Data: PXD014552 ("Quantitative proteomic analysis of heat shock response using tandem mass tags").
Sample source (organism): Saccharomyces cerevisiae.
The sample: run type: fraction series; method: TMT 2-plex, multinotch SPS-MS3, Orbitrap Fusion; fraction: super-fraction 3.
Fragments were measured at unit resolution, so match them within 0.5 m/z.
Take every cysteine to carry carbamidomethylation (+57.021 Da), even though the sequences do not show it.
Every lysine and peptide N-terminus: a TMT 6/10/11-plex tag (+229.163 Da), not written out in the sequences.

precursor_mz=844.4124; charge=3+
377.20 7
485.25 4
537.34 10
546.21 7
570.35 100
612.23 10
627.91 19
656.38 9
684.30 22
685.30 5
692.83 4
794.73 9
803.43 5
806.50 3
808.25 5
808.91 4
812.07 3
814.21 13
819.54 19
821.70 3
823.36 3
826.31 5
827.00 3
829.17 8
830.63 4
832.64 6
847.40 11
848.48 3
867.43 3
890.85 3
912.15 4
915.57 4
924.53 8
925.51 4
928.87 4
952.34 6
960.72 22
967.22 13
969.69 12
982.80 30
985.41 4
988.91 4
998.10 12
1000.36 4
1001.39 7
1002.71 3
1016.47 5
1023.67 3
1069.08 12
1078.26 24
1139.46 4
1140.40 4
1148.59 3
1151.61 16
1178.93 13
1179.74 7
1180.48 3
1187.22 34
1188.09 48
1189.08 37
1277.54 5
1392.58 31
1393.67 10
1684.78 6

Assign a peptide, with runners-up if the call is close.
  FCFYPGFEDAVKGCYGR (99%)

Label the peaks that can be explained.
570.35 y8²⁺ | 1392.58 b9 | 1078.26 y16²⁺ | 960.72 b12²⁺ | 684.30 b3 | 627.91 y9²⁺ | 1178.93 b16²⁺ | 1069.08 b14²⁺ or y16-H2O²⁺ | 998.10 y15²⁺ | 969.69 y6 | 847.40 b4 | 537.34 b2 | 1393.67 b9 M+1 | 612.23 y5 | 656.38 a3 | 794.73 y12²⁺ | 924.53 y14²⁺ | 1001.39 b6 | 1684.78 y13 | 1277.54 b8 | 685.30 b3 M+1 | 485.25 y6²⁺ | 915.57 y14-H2O²⁺ | 692.83 y10²⁺ | 848.48 b4 M+1 | 1148.59 b7

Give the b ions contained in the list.
b2, b3, b4, b6, b7, b8, b9, b12 and b16.

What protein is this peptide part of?
RNA polymerase-associated protein RTF1 (RTF1, P53064), residues 257 to 273.

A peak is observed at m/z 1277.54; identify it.
The peak at m/z 1277.54 is b8: the first 8 residues (FCFYPGFE), charge 1+.

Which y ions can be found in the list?
y5, y6, y8, y9, y10, y12, y13, y14, y15 and y16.